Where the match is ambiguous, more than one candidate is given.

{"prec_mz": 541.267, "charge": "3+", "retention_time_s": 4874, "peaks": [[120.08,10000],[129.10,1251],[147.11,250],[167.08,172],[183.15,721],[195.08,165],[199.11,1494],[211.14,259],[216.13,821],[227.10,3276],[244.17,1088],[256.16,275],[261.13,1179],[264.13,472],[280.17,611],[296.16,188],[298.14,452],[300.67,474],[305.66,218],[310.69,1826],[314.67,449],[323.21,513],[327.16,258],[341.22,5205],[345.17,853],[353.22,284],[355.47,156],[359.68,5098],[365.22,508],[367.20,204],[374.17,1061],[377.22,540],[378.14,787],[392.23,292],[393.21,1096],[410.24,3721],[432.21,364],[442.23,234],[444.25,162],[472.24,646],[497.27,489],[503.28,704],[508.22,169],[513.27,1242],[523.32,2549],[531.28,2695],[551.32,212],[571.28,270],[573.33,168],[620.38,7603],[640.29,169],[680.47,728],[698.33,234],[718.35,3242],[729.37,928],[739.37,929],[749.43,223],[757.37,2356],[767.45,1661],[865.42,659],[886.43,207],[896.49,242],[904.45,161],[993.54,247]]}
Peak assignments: 147.11 is y1 | 244.17 is y2 | 341.22 is y3 | 508.22 is y4 | 718.35 is y6 | 359.68 is y6++ | 865.42 is y7 | 216.13 is b2 | 345.17 is b3 | 432.21 is b4 | 531.28 is b5 | 314.67 is b6++ | 757.37 is b7 | 904.45 is b8 | 129.10 is y1-H2O | 323.21 is y3-H2O | 410.24 is y4-H3PO4 | 523.32 is y5-H3PO4 | 620.38 is y6-H3PO4 | 310.69 is y6-H3PO4++ | 767.45 is y7-H3PO4 | 896.49 is y8-H3PO4 | 993.54 is y9-H3PO4 | 497.27 is y9-H3PO4++ | 199.11 is b2-NH3 | 327.16 is b3-H2O | 513.27 is b5-H2O | 305.66 is b6-H2O++ | 739.37 is b7-H2O | 886.43 is b8-H2O | 503.28 is a5 | 729.37 is a7 | 183.15 is internal-PL-CO | 211.14 is internal-PL | 227.10 is internal-PE | 374.17 is internal-PEF | 378.14 is internal-PLS[+79.9663] | 120.08 is immonium F
Candidate peptides:
  SKESVPEFPLS[+79.9663]PPK [0.99]
Molecular formula: C71H113N16O25P | Backbone bonds with an ion: 11 of 13 | Species: Homo sapiens

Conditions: The sample originates from Homo sapiens. The sample: strain: Nalm-6; material: leukaemia cells isolated from co-culture; health: acute lymphoblastic leukaemia; medium: RPMI 1640 with 10% FBS; extract: phosphopeptides (TiO2 enrichment). The proteins were cleaved with trypsin. Spectrometer: Q Exactive.